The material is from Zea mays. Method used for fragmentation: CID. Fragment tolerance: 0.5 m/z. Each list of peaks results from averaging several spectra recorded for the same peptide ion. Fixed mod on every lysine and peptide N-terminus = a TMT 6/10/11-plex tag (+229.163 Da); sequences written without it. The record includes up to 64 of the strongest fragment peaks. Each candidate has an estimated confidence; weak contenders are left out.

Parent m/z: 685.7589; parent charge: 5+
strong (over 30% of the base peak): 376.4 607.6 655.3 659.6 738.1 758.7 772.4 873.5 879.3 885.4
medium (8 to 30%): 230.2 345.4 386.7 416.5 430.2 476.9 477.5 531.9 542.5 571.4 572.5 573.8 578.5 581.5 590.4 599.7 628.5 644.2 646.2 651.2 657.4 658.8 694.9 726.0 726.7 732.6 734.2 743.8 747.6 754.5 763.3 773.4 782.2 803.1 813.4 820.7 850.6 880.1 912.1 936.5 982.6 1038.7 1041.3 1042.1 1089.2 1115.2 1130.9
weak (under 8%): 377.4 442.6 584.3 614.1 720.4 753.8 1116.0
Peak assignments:
y1	376.4
y2	477.5
y3	578.5
y22^3	885.4
b2	416.5
b4	659.6
b5	772.4
b9^2	607.6
b14^2	879.3
b15^2	936.5
b18^2	1115.2
b5-H2O	754.5
b7-H2O	982.6
y1 M+1	377.4
b5 M+1	773.4
First choice: SVDQLPMNVGDAHYDPLFPFGFGLTTK, confident, 99%
PTMs: only the fixed ones
Chemical formula: C153[13C]8H240N34[15N]2O44S
Theoretical neutral mass: 3423.7579 Da
Order taken from the database: S1-V2, D3-Q4, P6-V9, G10-Y14, P16-F18, P19-L24